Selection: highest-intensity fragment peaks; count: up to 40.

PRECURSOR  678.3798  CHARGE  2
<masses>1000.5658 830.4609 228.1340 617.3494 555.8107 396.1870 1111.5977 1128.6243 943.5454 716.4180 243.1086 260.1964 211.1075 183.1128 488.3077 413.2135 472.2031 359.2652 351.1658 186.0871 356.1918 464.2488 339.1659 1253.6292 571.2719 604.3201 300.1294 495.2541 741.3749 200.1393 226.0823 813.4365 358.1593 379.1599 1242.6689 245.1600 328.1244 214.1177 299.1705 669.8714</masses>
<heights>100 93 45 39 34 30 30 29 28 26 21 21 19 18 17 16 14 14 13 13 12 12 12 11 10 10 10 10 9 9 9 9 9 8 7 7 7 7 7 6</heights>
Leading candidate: LNQGINVEEVLK - confident
Calculated mass: 1354.7456 Da; Error: -0.4 ppm; Matched intensity: 84%; Bond coverage: 10 of 11; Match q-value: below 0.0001; From protein: Uncharacterized protein aq_1072 (aq_1072, O67167); Position in protein: 32-43; Species: Aquifex aeolicus; Order not fixed by the main ion series: L11-K12
Peaks accounted for:
186.09 → QG internal
200.14 → a2
211.11 → b2-NH3
214.12 → NV internal
228.13 → b2
243.11 → NQ internal
260.20 → y2
299.17 → QGI internal
300.13 → NQG internal
339.17 → b3-NH3
356.19 → b3
358.16 → VEE internal
359.27 → y3
396.19 → b4-NH3
413.21 → b4
472.20 → NVEE internal
488.31 → y4
555.81 → y10-H2O++
617.35 → y5
669.87 → precursor-NH3++
716.42 → y6
813.44 → y7-NH3
830.46 → y7
943.55 → y8
1000.57 → y9
1111.60 → y10-NH3
1128.62 → y10
1242.67 → y11

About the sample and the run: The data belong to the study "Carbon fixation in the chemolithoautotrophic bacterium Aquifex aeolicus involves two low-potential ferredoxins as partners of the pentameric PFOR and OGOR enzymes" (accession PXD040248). This one is from Aquifex aeolicus. Recorded for this sample: strain: VF5; material: cells; medium: SME mineral medium with thiosulfate under H2/CO2; time: late exponential phase; extract: total protein extract (5% SDS), S-Trap digestion. Protein cleavage by trypsin. Acquired on Q Exactive with HCD.